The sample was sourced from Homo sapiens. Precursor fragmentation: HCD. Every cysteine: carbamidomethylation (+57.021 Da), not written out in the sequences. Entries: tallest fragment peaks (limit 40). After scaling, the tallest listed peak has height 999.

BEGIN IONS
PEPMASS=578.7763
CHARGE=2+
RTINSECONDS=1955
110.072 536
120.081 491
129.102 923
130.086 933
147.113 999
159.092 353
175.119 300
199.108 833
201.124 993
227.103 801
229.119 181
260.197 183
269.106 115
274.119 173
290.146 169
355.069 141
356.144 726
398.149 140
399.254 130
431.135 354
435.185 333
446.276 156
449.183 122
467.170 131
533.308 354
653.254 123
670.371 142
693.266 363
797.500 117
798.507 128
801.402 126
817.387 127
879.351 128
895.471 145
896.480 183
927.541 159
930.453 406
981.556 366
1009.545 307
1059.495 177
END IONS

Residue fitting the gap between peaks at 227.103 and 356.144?
The gap comes to 129.041. The residue that fits is glutamate (E), residue mass 129.043.

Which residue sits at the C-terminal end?
Lysine, K.

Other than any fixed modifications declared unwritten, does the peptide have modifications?
The answer is no.

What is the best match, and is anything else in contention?
PEEMHSWIK (confidence 0.99)

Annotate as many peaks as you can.
y1 (147.113), y2 (260.197), y3 (446.276), y4 (533.308), y5 (670.371), y6 (801.402), y7 (930.453), y8 (1059.495), b2 (227.103), b3 (356.144), b7++ (449.183), y1-H2O (129.102), y1-NH3 (130.086), b6-H2O (693.266), b7-H2O (879.351), a2 (199.108), int MH (269.106), int SW (274.119), int EMH (398.149), imm. H (110.072), imm. W (159.092)

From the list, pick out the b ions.
b2, b3 and b7.

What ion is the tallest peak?
Peak m/z 147.113 -> y1: the last residue (K), charge 1+.

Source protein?
Pleckstrin homology domain-containing family A member 1 (PLEKHA1, Q9HB21), residues 274 to 282.

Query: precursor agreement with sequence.
From the calculated m/z, 578.7764, an error of -0.2 ppm follows.